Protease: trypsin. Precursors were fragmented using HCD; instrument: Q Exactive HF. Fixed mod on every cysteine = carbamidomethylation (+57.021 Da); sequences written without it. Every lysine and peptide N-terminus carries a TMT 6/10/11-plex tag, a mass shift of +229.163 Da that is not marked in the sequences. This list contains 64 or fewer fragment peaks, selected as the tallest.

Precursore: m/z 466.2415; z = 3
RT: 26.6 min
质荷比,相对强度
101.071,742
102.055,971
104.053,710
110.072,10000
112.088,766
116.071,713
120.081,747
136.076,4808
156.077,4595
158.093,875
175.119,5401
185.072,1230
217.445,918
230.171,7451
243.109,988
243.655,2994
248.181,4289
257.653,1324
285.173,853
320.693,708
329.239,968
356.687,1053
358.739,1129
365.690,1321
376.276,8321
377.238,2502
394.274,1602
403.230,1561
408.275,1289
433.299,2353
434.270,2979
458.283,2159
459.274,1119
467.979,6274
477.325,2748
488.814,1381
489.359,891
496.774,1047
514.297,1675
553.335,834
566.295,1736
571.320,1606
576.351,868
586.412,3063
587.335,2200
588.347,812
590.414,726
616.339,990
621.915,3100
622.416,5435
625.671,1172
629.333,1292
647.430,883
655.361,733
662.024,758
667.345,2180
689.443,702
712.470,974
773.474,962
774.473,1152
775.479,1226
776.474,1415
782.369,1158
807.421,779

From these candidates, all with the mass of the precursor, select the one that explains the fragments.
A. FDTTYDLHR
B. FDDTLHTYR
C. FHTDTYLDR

Candidate C. The matched b and y ions number 2 for A, 2 for B and 9 for C.

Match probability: 99%
Fragment annotation:
110.072: H immonium
112.088: R-NH3 immonium
120.081: F immonium
136.076: Y immonium
158.093: y1-NH3
175.119: y1
230.171: intact tag
257.653: b2++
356.687: b4-H2O++
365.690: b4++
377.238: b1
403.230: y3
514.297: b2
566.295: y4
667.345: y5
782.369: y6